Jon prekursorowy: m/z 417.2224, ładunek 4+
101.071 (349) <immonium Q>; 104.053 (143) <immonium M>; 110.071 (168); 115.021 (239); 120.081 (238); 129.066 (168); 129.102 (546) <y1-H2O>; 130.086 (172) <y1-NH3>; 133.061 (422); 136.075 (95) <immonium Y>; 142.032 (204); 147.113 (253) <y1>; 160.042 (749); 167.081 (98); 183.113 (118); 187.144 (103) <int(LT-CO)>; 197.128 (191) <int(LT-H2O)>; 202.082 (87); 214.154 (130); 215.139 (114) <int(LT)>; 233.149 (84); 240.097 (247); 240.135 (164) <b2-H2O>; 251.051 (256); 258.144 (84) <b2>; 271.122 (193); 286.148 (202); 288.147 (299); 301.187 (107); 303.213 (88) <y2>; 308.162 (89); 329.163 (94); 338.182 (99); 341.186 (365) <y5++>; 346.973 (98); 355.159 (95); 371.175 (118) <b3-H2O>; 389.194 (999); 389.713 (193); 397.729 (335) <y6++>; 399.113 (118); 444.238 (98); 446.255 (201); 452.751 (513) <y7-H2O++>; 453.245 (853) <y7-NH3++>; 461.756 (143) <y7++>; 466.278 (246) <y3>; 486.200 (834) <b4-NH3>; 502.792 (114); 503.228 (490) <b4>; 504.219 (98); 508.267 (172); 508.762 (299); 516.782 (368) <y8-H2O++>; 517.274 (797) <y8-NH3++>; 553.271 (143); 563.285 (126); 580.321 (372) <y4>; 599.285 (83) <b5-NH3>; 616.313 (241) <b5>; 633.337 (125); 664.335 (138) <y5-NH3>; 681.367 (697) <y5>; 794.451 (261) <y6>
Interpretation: KEMNIQQLTNYRK
Probability: 99%
Next best: nothing close
Chemical formula: C71H120N22O22S; Theoretical neutral mass: 1664.8668 Da; Bond coverage: 10 of 12; Protein match: Calretinin (CALB2, P22676); Residues: 233-245; Protein's organism: Homo sapiens; Measured neutral mass: 1664.860 Da; Residues the ladder does not order: K1-E2, M3-N4

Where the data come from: Derived from Homo sapiens. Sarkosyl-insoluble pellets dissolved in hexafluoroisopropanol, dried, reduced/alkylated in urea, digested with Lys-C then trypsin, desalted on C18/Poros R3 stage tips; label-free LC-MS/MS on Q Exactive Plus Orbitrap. Conditions of this sample: material: brain; extract: sarkosyl-insoluble fraction; method: label-free LC-MS/MS, Q Exactive Plus. Peptides were produced with trypsin as the protease. Fragmentation type: HCD.